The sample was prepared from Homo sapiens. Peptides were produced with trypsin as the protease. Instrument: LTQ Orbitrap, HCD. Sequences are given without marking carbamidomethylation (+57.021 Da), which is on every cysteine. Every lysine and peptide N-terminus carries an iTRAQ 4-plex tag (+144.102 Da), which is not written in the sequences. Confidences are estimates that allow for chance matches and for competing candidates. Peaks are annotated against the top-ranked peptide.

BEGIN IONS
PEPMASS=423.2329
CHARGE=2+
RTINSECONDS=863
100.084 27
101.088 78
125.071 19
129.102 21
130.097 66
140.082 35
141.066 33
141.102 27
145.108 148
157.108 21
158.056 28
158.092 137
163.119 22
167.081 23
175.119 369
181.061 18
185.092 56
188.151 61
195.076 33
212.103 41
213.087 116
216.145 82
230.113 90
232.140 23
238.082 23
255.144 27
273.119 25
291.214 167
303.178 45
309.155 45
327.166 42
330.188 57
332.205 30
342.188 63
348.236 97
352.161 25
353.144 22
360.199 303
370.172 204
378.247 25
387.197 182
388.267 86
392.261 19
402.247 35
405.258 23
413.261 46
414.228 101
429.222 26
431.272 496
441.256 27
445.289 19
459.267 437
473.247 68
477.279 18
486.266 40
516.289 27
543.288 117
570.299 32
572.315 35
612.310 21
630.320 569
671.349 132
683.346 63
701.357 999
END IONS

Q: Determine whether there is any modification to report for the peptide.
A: None.

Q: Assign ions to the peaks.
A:
- 175.119: y1
- 387.197: y3
- 486.266: y4
- 543.288: y5
- 630.320: y6
- 216.145: b1
- 303.178: b2
- 360.199: b3
- 459.267: b4
- 671.349: b6
- 157.108: y1-H2O
- 158.092: y1-NH3
- 273.119: y2-NH3
- 370.172: y3-NH3
- 612.310: y6-H2O
- 342.188: b3-H2O
- 441.256: b4-H2O
- 188.151: a1
- 332.205: a3
- 431.272: a4
- 414.228: precursor-H2O++
- 185.092: internal PD-CO
- 213.087: internal PD
- 145.108: cleaved tag

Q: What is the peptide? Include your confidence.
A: ASGVPDR, high, 99%

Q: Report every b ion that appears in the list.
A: b1, b2, b3, b4 and b6.

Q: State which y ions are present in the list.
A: y1, y3, y4, y5 and y6.